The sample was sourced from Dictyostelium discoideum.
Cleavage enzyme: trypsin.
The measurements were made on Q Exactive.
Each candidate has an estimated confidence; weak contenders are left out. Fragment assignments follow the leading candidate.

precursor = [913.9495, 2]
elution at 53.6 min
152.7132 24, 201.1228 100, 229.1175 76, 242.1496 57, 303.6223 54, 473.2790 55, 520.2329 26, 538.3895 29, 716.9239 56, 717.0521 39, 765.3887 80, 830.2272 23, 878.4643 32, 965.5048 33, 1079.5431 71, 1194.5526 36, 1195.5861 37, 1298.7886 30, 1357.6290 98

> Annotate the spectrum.
473.2790 is y4, 765.3887 is y6, 878.4643 is y7, 965.5048 is y8, 1079.5431 is y9, 1194.5526 is y10, 1357.6290 is y11, 229.1175 is b2, 201.1228 is a2, 242.1496 is internal-LQ

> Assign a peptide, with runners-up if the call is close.
DILQYDNSIYEALNR
Chance of being right: 99%

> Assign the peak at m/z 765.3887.
m/z 765.3887 corresponds to y6, i.e. the last 6 residues (YEALNR), charge 1+.